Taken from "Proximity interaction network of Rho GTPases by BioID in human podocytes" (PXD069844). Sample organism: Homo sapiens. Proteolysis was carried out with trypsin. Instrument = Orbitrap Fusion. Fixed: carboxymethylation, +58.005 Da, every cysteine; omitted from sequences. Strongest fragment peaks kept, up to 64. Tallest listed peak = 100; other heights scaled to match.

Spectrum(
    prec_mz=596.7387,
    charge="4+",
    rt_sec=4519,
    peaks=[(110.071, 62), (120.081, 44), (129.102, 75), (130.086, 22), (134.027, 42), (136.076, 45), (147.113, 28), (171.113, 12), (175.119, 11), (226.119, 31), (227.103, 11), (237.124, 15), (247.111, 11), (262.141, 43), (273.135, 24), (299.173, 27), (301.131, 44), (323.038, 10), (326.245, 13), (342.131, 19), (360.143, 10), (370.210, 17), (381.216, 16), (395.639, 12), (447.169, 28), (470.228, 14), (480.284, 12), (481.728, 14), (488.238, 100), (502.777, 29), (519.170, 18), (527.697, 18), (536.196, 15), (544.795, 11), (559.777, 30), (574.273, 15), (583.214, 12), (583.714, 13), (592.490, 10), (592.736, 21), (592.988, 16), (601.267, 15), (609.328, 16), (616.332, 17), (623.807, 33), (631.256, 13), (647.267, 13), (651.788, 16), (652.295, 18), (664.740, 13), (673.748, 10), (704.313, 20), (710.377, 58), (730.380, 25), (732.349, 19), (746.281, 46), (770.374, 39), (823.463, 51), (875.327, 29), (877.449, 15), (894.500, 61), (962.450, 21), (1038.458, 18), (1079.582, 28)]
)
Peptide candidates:
1) HYCGKCCLTYCFNKPEDK (secure, 99%)
Mods: only the fixed ones | Formula: C101H146N24O35S4 | Calculated mass: 2382.9265 Da | Precursor error: -0.3 ppm | Backbone bonds with an ion: 12 of 17 | Protein's organism: Homo sapiens | Residues the ladder does not order: H1-Y2, C3-G4, C6-L8, P15-E16
Fragment matches:
110.071,imm(H)
120.081,imm(F)
129.102,y1-H2O
130.086,y1-NH3
136.076,imm(Y)
147.113,y1
262.141,y2
273.135,a2
301.131,b2
342.131,int PED
395.639,b6-H2O^2+
470.228,y4-H2O
488.238,y4
519.170,b4
583.214,b9-H2O^2+
583.714,b9-H2O^2+ isotope
592.490,prec-NH3^4+
592.736,prec-NH3^4+ isotope
592.988,prec-NH3^4+ 2nd isotope
601.267,y9^2+
616.332,y5
647.267,b5
651.788,y10^2+
652.295,y10^2+ isotope
664.740,b10-H2O^2+
673.748,b10^2+
730.380,y6
877.449,y7
1038.458,y8